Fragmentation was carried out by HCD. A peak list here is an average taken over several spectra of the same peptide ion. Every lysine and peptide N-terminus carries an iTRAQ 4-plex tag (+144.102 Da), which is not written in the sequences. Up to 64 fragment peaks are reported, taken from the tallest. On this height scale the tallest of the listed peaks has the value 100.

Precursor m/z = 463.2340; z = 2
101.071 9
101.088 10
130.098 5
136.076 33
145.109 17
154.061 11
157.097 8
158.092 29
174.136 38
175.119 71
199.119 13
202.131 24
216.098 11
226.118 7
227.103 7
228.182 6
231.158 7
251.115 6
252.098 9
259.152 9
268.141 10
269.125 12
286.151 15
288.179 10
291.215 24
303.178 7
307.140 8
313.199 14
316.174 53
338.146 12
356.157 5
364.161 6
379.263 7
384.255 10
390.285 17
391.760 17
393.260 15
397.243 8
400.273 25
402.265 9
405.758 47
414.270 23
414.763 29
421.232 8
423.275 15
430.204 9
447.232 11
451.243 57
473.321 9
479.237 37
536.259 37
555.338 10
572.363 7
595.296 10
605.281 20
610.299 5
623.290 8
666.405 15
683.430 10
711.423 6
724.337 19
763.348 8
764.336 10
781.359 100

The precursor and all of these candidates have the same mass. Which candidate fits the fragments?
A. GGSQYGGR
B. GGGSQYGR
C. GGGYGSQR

Option C.

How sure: 0.99
Peak annotations:
* 101.071 = Imm-Q
* 136.076 = Imm-Y
* 145.109 = cleaved tag
* 158.092 = y1-NH3
* 174.136 = a1
* 175.119 = y1
* 202.131 = b1
* 231.158 = a2
* 259.152 = b2
* 286.151 = y2-NH3
* 288.179 = a3
* 303.178 = y2
* 316.174 = b3
* 430.204 = y4-NH3
* 447.232 = y4
* 451.243 = a4
* 479.237 = b4
* 536.259 = b5
* 595.296 = a6
* 605.281 = b6-H2O
* 610.299 = y5
* 623.290 = b6
* 724.337 = y7